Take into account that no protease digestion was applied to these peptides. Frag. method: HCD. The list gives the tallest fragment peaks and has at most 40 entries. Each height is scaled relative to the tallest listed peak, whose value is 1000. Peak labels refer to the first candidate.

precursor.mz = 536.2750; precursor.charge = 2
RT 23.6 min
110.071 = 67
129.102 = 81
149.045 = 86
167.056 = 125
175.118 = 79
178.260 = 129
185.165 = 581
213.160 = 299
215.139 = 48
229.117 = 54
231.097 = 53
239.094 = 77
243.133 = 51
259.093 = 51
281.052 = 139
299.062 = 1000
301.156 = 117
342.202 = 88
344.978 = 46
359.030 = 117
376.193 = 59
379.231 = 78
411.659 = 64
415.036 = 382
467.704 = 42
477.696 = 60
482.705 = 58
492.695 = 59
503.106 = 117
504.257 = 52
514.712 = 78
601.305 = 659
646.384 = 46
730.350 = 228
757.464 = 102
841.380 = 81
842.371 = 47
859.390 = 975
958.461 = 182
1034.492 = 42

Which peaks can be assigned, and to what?
y1 +R at 175.118; y3 +SN at 376.193; y4 +Q at 504.257; y5 +P at 601.305; y5(2+) at 301.156; y6 +E at 730.350; y7 +E at 859.390; y8 +V at 958.461; b2 +IV at 213.160; b3 +E at 342.202; y7-H2O at 841.380; y7-NH3 at 842.371; a2 at 185.165; int VE at 229.117; int EE-CO at 231.097; int EE at 259.093

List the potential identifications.
IVEEPQSNR (99%)

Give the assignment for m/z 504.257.
For m/z 504.257, the assignment is y4: the last 4 residues (QSNR), charge 1+.

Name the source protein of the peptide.
Serine/threonine-protein kinase OSR1 (OXSR1, O95747), residues 489 to 497.

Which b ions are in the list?
b2 and b3.

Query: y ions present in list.
y1, y3, y4, y5, y6, y7 and y8.